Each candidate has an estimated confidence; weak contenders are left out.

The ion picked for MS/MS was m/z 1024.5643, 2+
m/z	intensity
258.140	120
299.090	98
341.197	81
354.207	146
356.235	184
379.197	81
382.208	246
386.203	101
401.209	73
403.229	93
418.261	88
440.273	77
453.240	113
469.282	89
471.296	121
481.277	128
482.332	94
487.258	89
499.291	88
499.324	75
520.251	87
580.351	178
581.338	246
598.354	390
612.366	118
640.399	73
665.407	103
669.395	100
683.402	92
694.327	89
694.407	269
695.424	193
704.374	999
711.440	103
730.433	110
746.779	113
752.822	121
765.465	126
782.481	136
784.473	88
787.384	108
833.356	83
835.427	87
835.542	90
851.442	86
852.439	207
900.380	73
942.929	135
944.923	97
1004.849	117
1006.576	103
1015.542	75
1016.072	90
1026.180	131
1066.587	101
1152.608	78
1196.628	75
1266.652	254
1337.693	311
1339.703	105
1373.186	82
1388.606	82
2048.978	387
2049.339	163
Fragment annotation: 403.23 [y3+], 704.37 [y6+], 851.44 [y7+], 1152.61 [y10+], 1266.65 [y12+], 1337.69 [y13+], 499.29 [b5+], 598.35 [b6+], 711.44 [b7+], 782.48 [b8+], 386.20 [y3-NH3+], 382.21 [b4-H2O+], 481.28 [b5-H2O+], 580.35 [b6-H2O+], 581.34 [b6-NH3+], 694.41 [b7-NH3+], 765.47 [b8-NH3+], 1066.59 [b12-H2O+], 471.30 [a5+], 1015.54 [p-H2O++]
Possible peptides:
1) LANTVVLAGGSTLFPGFVER | 90%
Mods: none
Monoisotopic mass: 2047.1102 Da
Source protein: Actin-like protein 10 (Actl10, A2AKE7)
Position in protein: 260-279
Protein's organism: Mus musculus
Order taken from the database: L1-V5, S11-L13, P15-F17, V18-R20

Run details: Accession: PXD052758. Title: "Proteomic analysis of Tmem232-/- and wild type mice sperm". The biological material was derived from Mus musculus. Sample conditions: material: sperm from caudal epididymis; time: 8 weeks old; multiplexed genotypes: Tmem232 knockout and wild type. Proteolysis: trypsin. Spectra from timsTOF Pro. Fragments with a clear isotope pattern were recalculated as singly charged ions.